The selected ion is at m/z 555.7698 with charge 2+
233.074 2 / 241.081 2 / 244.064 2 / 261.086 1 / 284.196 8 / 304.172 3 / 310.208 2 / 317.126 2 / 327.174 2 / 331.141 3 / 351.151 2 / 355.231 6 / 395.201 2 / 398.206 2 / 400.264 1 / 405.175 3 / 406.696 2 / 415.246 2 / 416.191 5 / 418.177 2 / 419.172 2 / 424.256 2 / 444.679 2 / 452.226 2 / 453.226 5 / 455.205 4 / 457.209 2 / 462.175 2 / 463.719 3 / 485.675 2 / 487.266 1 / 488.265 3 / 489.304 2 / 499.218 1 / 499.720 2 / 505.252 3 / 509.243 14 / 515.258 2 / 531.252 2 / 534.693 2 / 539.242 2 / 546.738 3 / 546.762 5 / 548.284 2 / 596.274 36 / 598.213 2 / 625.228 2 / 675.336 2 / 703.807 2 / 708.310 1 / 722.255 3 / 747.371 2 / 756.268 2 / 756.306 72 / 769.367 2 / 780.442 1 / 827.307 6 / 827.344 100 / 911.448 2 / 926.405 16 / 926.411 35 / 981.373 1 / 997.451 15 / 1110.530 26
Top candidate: IAVAC[Carbamidomethyl]SGGGYR
Confidence in the match: confident
Modified residues: carbamidomethylation on C5
Formula: C46H75N15O15S
Calculated monoisotopic mass: 1109.5288 Da
Error: -3.4 ppm
Matched intensity: 74%
Residues whose order the peaks leave open: G9-R11
Explained peaks:
284.20 b3
331.14 int(VAC[Carbamidomethyl])
355.23 b4
395.20 y3
405.18 y8-H2O^2
418.18 int(VAC[Carbamidomethyl]S)
452.23 y4
487.27 a5
509.24 y5
515.26 b5
546.76 p-H2O^2
596.27 y6
756.31 y7
827.34 y8
926.41 y9
997.45 y10
1110.53 p

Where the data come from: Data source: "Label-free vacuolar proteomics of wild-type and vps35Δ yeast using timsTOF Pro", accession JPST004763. The sample was prepared from Saccharomyces cerevisiae. Sample details: strain: BY4741; material: isolated vacuoles; genotype: vps35 deletion; time: stationary phase. enzyme=trypsin. The experiment used timsTOF Pro as its mass spectrometer.